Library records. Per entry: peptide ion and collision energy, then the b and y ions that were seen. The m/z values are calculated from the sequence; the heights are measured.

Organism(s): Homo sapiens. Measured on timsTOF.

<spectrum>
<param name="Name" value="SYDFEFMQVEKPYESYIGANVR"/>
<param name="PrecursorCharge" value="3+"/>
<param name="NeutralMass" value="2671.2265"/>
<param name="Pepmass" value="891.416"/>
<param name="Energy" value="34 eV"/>
<peak_mz>251.1026 366.1296 388.2303 459.2674 513.1980 516.2889 629.3729 634.8171 642.2406 698.8646 702.8107 763.3859 789.3090 792.4363 812.9201 876.9494 879.4683 897.3900 920.3495 940.9060 942.4697 1008.5109 1016.0038 1022.4377 1048.4081 1078.9797 1080.5251 1107.4905 1147.4764 1154.0593 1171.5742 1211.5729 1249.5647 1268.6270 1276.5190 1404.6140</peak_mz>
<height>27 53 19 11 30 53 18 100 14 28 20 27 9 7 16 49 44 17 9 13 26 6 23 24 14 22 17 7 12 22 10 19 24 9 8 14</height>
<assignment>"b2" "b3" "y3" "y4" "b4" "y5" "y6" "y11++" "b5" "y12++" "b11++" "y13++" "b6" "y7" "y14++" "y15++" "y8" "b14++" "b7" "b15++" "y16++" "y9" "y17++" "b16++" "b8" "b17++" "y18++" "b18++" "b9" "y19++" "y10" "y20++" "b21++" "y11" "b10" "b11"</assignment>
</spectrum>

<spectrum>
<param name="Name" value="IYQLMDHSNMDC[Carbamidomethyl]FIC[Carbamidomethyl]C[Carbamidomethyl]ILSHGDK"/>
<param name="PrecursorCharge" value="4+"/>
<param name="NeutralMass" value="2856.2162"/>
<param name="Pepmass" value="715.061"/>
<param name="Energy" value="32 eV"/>
<peak_mz>277.1547 405.2133 456.2201 518.2973 543.2521 545.2444 601.7864 617.2732 656.3362 675.3207 769.4203 812.8495 878.3697 929.4509 978.9072 1047.4366 1089.4816 1170.4703 1202.5657 1227.0123 1655.6650</peak_mz>
<height>42 45 26 19 26 100 47 95 76 20 58 34 25 44 47 37 19 29 52 38 31</height>
<assignment>"b2" "b3" "y4" "b4" "y5" "y9++" "y10++" "b10++" "y6" "y11++" "y7" "y13++" "y14++" "y8" "y16++" "y17++" "y9" "y19++" "y10" "y20++" "b13"</assignment>
</spectrum>

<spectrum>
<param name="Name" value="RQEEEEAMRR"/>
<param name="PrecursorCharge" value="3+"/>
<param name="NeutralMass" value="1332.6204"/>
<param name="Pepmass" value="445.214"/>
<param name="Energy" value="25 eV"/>
<peak_mz>267.1525 285.1670 331.6738 396.1951 414.2096 460.7164 462.2606 502.2111 525.2377 533.2977 543.2521 580.2617 589.2670 672.2947 801.3373 872.3745 1003.4149</peak_mz>
<height>100 47 35 58 51 14 37 36 34 15 37 52 37 45 27 36 28</height>
<assignment>"y4++" "b2" "y5++" "y6++" "b3" "y7++" "y3" "b8++" "y8++" "y4" "b4" "b9++" "y9++" "b5" "b6" "b7" "b8"</assignment>
</spectrum>

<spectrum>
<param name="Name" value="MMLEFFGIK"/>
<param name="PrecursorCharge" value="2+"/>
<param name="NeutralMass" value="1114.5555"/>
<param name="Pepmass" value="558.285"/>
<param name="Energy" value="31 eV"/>
<peak_mz>263.0883 317.2183 376.1723 464.2867 505.2149 611.3552 652.2833 740.3978 799.3517 853.4818 969.4573 984.5223</peak_mz>
<height>25 18 20 28 14 16 8 49 22 100 9 38</height>
<assignment>"b2" "y3" "b3" "y4" "b4" "y5" "b5" "y6" "b6" "y7" "b8" "y8"</assignment>
</spectrum>

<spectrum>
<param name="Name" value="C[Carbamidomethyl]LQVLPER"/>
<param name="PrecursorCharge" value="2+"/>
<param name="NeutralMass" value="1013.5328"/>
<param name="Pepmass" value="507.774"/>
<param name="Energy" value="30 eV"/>
<peak_mz>274.1220 304.1616 401.2143 402.1806 501.2490 514.2984 613.3668 711.3858 741.4254 854.5094</peak_mz>
<height>38 29 54 34 41 82 69 27 100 23</height>
<assignment>"b2" "y2" "y3" "b3" "b4" "y4" "y5" "b6" "y6" "y7"</assignment>
</spectrum>

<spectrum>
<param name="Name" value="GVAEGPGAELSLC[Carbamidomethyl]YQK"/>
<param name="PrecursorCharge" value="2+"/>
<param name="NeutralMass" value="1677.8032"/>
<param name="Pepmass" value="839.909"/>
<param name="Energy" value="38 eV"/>
<peak_mz>228.1343 275.1714 357.1768 414.1983 438.2347 511.2511 568.2726 598.2654 639.3097 711.3494 768.3522 798.3815 881.4363 911.4655 968.4683 1040.5081 1081.5524 1111.5452 1168.5667 1265.6195 1322.6409 1404.6464 1522.7206</peak_mz>
<height>83 54 100 70 48 43 40 21 54 43 32 35 51 60 30 59 30 35 35 25 31 18 43</height>
<assignment>"b3" "y2" "b4" "b5" "y3" "b6" "b7" "y4" "b8" "y5" "b9" "y6" "b10" "y7" "b11" "y8" "b12" "y9" "y10" "y11" "y12" "b14" "y14"</assignment>
</spectrum>

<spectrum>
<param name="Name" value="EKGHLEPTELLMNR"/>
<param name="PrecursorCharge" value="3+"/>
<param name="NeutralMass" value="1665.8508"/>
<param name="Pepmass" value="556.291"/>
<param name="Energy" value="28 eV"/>
<peak_mz>289.1619 420.2024 446.7298 452.2252 487.2604 511.2511 533.2864 565.3093 646.3705 694.3519 775.4131 876.4608 892.4523 973.5135 1021.4949 1134.5790</peak_mz>
<height>18 23 17 15 100 27 29 14 19 27 23 14 13 8 9 12</height>
<assignment>"y2" "y3" "b8++" "b4" "y8++" "b9++" "y4" "b5" "y5" "b6" "y6" "y7" "b8" "y8" "b9" "b10"</assignment>
</spectrum>